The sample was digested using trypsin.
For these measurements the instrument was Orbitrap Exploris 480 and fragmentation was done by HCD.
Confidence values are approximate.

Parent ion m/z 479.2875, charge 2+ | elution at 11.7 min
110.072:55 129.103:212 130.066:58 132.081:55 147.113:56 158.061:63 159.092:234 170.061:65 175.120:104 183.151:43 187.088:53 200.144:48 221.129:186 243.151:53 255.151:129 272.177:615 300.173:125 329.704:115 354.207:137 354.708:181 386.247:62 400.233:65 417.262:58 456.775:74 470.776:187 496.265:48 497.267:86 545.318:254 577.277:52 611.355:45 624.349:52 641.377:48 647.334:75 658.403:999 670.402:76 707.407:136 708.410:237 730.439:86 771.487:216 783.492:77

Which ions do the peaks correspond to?
175.120 [y1] | 417.262 [y3] | 545.318 [y4] | 658.403 [y5] | 329.704 [y5^2] | 771.487 [y6] | 386.247 [y6^2] | 300.173 [b2] | 400.233 [y3-17] | 641.377 [y5-17] | 272.177 [a2] | 470.776 [p-17^2] | 159.092 [Imm-W]

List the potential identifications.
WIIQNKR, 99%

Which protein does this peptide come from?
Dimethyl sulfoxide reductase DmsA (DEACI_1722, A0A8S0WHC7), residues 298 to 304.

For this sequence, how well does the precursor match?
Expected m/z 479.2851; deviation +5.1 ppm.

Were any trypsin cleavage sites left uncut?
The chain stayed uncut after K6, which makes 1.